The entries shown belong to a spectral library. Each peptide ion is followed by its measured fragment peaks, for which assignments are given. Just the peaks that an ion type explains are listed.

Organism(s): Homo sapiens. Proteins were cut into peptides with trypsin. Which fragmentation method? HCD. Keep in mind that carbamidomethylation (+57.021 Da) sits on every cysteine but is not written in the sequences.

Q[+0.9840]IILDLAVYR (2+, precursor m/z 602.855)
- ion 736.4045: 100 (y6)
- ion 849.4891: 92 (y7)
- ion 962.5741: 82 (y8)
- ion 621.3768: 59 (y5)
- ion 215.1407: 58 (a2)
- ion 243.1357: 40 (b2)
- ion 508.2919: 36 (y4)
- ion 342.2050: 18 (ILD internal)
- ion 437.2535: 15 (y3)
- ion 199.1821: 13 (II-CO internal)
- ion 175.1205: 11 (y1)
- ion 356.2212: 9 (b3)
- ion 225.1245: 8 (b2-H2O)
- ion 566.3247: 7 (b5-H2O)
- ion 227.1774: 7 (II internal)
- ion 321.1585: 7 (y2-NH3)
- ion 229.1208: 4 (LD internal)
- ion 451.2952: 4 (b4-H2O)
- ion 300.1568: 4 (DLA internal)
- ion 201.1251: 3 (LD-CO internal)
- ion 413.2431: 3 (LDLA internal)
- ion 420.2270: 2 (y3-NH3)
- ion 1075.6506: 2 (y9)
- ion 831.4809: 2 (y7-H2O)
- ion 584.3373: 2 (b5)
- ion 679.4094: 2 (b6-H2O)
- ion 136.0768: 2 (imm Y)
- ion 399.2278: 2 (DLAV internal)
- ion 719.3812: 1 (y6-NH3)
Estimated probability: 0.95

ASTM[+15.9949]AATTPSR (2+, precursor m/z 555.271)
- ion 703.3756: 100 (y7)
- ion 632.3401: 85 (y6)
- ion 561.3022: 64 (y5)
- ion 359.2050: 49 (y3)
- ion 460.2544: 26 (y4)
- ion 242.1149: 21 (b3-H2O)
- ion 476.2354: 20 (y9^2)
- ion 850.4133: 19 (y8)
- ion 523.2682: 18 (prec-CH4SO^2)
- ion 231.0815: 8 (TM[+15.9949]-H2O internal)
- ion 249.0916: 8 (TM[+15.9949] internal)
- ion 175.1196: 8 (y1)
- ion 389.1503: 7 (b4-H2O)
- ion 219.0800: 7 (M[+15.9949]A internal)
- ion 290.1175: 6 (M[+15.9949]AA internal)
- ion 425.7107: 6 (y8^2)
- ion 260.1245: 6 (b3)
- ion 467.2248: 6 (y9-H2O^2)
- ion 416.7032: 5 (y8-H2O^2)
- ion 614.3291: 5 (y6-H2O)
- ion 185.0930: 5 (PS internal)
- ion 407.1601: 4 (b4)
Estimated probability: 0.99

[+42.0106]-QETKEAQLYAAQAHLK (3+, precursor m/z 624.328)
- ion 738.4279: 100 (y7)
- ion 136.0762: 85 (imm Y)
- ion 901.4913: 77 (y8)
- ion 667.3912: 65 (y6)
- ion 839.3907: 36 (b7-H2O)
- ion 1014.5783: 28 (y9)
- ion 857.4019: 24 (b7)
- ion 640.2968: 22 (b5-H2O)
- ion 397.2577: 22 (y3)
- ion 641.2848: 22 (b5-NH3)
- ion 711.3330: 22 (b6-H2O)
- ion 451.2464: 20 (y8^2)
- ion 953.4683: 19 (b8-NH3)
- ion 596.3541: 19 (y5)
- ion 658.3077: 19 (b5)
- ion 468.2963: 17 (y4)
- ion 952.4780: 17 (b8-H2O)
- ion 365.1768: 16 (b6^2)
- ion 712.3251: 16 (b6-NH3)
- ion 729.3470: 16 (b6)
- ion 200.1038: 15 (AQ internal)
- ion 512.2381: 14 (b4-NH3)
- ion 356.1696: 14 (b6-H2O^2)
- ion 970.4904: 10 (b8)
- ion 579.3254: 10 (y5-NH3)
- ion 260.1973: 9 (y2)
- ion 511.2543: 9 (b4-H2O)
- ion 235.1082: 9 (YA internal)
- ion 147.1134: 9 (y1)
- ion 429.2045: 8 (b7^2)
- ion 110.0721: 8 (imm H)
- ion 329.6568: 8 (b5^2)
- ion 369.7174: 8 (y7^2)
- ion 251.1517: 8 (HL internal)
- ion 485.7448: 7 (b8^2)
- ion 207.1135: 7 (YA-CO internal)
- ion 476.7436: 6 (b8-H2O^2)
- ion 329.1469: 6 (EAQ internal)
- ion 311.1358: 6 (EAQ-H2O internal)
Estimated probability: 0.99